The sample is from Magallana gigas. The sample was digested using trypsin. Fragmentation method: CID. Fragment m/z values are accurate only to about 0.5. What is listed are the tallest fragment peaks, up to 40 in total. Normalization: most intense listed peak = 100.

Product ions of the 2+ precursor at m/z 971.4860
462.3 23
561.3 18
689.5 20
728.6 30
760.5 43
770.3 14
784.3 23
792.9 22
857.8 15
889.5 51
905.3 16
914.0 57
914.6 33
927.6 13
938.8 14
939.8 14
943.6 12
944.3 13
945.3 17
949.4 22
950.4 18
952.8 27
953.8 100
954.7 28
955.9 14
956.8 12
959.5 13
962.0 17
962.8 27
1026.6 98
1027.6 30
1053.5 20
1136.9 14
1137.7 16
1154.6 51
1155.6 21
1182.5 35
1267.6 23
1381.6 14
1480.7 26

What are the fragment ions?
y_9 1026.6
y_16++ 914.0
y_8 889.5
y_10 1154.6
y_7 760.5
b_10 1182.5
y_9 isotope 1027.6
y_13++ 728.6
b_13 1480.7
y_4 462.3
y_11 1267.6
y_14++ 792.9
y_10 isotope 1155.6
y_6 689.5
b_9 1053.5
y_5 561.3
y_10-NH3 1137.7
y_15++ 857.8
b_12 1381.6
b_7-H2O 770.3

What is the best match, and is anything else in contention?
DLEESTLQHEAQVSSLR
Conf.: 99%

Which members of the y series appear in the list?
y4, y5, y6, y7, y8, y9, y10, y11, y13, y14, y15 and y16.

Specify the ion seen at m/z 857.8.
It is y_15++ at m/z 857.8: the last 15 residues (EESTLQHEAQVSSLR), charge 2+.